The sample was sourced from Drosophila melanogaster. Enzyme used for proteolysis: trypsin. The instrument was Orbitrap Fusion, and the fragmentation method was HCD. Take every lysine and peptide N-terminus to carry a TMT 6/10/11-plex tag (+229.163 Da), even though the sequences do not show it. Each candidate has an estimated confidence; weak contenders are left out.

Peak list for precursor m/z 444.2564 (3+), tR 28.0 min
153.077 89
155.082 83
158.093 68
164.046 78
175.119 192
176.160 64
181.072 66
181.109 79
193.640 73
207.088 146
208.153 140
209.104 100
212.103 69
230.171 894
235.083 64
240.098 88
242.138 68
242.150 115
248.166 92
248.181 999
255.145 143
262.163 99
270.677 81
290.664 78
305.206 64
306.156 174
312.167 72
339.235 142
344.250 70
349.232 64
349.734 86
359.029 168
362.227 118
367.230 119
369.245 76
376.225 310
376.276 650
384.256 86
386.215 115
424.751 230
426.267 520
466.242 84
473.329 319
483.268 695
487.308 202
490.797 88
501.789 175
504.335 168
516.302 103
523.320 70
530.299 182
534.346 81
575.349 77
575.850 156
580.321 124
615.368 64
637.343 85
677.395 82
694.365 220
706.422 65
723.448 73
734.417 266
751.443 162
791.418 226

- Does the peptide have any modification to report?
  No, none to report.

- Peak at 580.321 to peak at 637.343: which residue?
  The gap is 57.022, which matches glycine (G), residue mass 57.021.

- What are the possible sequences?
  RGPPGGPPGGPR
Confidence: almost certain

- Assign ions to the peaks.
  y1+ at 175.119, y4+ at 386.215, y5+ at 483.268, y5++ at 242.138, y6+ at 580.321, y6++ at 290.664, y7+ at 637.343, y8+ at 694.365, y9+ at 791.418, b1++ at 193.640, b3++ at 270.677, b6+ at 751.443, b6++ at 376.225, b7++ at 424.751, b9++ at 501.789, b10++ at 530.299, y1-NH3+ at 158.093, y2-NH3+ at 255.145, y3-NH3+ at 312.167, y5-NH3+ at 466.242, b2-NH3+ at 426.267, b3-NH3+ at 523.320, b3-NH3++ at 262.163, b5-NH3+ at 677.395, b6-NH3+ at 734.417, a6+ at 723.448, internal GP at 155.082, internal PGG at 212.103, tag ion at 230.171